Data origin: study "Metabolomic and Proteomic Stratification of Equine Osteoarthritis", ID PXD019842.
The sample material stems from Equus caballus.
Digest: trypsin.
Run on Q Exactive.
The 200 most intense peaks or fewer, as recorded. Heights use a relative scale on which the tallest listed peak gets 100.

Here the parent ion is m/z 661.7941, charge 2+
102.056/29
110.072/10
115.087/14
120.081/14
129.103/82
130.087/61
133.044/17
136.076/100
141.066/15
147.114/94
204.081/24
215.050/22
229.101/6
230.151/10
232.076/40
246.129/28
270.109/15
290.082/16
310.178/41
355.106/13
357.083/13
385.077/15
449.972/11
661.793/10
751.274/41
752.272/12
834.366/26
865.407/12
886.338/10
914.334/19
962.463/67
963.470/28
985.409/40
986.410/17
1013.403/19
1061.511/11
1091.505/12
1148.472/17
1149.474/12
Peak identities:
imm(E) 102.056
y1-18 129.103
y1-17 130.087
imm(C(cam)) 133.044
imm(Y) 136.076
y1 147.114
a2 204.081
b2 232.076
internal C[Carbamidomethyl]E 290.082
y2 310.178
p(2+) 661.793
b7 751.274
b7+i 752.272
y7 865.407
a8 886.338
b8 914.334
y8 962.463
y8+i 963.470
a9 985.409
a9+i 986.410
b9 1013.403
y9 1091.505
First choice: AC[Carbamidomethyl]EPGVDYVYK, carrying a sodium ion in place of a proton (+21.982 Da) at an undetermined site
Probability correct: 90%
Could also be: none close